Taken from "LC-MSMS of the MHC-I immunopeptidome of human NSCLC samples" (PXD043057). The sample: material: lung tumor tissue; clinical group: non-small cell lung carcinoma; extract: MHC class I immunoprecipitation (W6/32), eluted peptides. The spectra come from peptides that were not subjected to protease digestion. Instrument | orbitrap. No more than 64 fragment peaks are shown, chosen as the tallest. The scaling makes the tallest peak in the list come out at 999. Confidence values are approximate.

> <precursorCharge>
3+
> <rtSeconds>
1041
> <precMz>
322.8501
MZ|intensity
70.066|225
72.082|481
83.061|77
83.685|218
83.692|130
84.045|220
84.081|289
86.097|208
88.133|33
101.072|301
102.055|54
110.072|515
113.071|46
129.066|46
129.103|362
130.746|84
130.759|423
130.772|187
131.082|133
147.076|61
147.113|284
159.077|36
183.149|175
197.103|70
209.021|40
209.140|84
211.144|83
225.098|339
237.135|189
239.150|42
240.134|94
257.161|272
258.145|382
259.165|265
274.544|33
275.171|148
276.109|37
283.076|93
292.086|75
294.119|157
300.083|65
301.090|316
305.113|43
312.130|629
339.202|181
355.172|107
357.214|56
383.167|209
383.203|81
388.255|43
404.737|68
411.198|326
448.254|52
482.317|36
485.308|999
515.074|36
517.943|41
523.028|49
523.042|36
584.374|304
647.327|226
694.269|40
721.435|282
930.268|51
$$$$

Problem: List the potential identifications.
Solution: {"ASSHVPIQK": "confident, 99%"}

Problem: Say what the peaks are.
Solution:
147.113 → y(1)+
275.171 → y(2)+
388.255 → y(3)+
485.308 → y(4)+
584.374 → y(5)+
721.435 → y(6)+
404.737 → y(7)++
448.254 → y(8)++
159.077 → b(2)+
383.167 → b(4)+
129.103 → y(1)-H2O+
257.161 → y(2)-H2O+
258.145 → y(2)-NH3+
131.082 → a(2)+
355.172 → a(4)+
294.119 → int(SSH-H2O)
312.130 → int(SSH)
339.202 → int(PIQ)
411.198 → int(SSHV)
70.066 → imm P
72.082 → imm V
84.045 → imm Q-NH3
84.081 → imm K-NH3
86.097 → imm L/I
101.072 → imm Q
110.072 → imm H